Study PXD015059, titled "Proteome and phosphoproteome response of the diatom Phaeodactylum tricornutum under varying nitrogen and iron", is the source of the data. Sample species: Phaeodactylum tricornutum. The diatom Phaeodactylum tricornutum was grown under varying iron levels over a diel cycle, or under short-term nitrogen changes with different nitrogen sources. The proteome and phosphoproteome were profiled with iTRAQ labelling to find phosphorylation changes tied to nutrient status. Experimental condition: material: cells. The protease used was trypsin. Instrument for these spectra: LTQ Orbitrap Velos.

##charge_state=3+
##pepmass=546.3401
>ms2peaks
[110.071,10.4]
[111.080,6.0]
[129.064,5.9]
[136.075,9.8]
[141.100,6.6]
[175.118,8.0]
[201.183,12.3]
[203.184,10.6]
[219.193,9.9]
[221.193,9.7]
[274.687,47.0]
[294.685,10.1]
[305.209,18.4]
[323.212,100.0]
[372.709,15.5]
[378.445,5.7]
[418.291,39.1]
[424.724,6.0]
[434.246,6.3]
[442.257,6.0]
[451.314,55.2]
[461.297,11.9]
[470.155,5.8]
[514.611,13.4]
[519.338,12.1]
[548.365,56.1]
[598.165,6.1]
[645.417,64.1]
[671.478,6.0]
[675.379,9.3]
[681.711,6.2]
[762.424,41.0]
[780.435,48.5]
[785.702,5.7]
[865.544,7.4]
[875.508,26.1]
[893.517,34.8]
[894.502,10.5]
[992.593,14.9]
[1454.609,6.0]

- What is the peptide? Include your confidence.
  [iTRAQ8plex]-ITSSSLVPPK[iTRAQ8plex] (firm)

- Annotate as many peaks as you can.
  451.314 y1 +K[iTRAQ8plex] | 548.365 y2 +P | 274.687 y2^2+ | 645.417 y3 +P | 323.212 y3^2+ | 418.291 b1 +[iTRAQ8plex]-I | 519.338 b2 +T | 780.435 b5 +SSS | 893.517 b6 +L | 992.593 b7 +V | 762.424 b5-H2O | 875.508 b6-H2O | 305.209 cleaved tag

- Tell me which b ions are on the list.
  b1, b2, b5, b6 and b7.

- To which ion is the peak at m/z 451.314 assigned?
  For m/z 451.314, the assignment is y1: the last residue (K), charge 1+.

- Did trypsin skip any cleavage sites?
  Zero missed sites.

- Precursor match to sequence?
  The theoretical m/z is 546.3413, which gives an error of -2.2 ppm.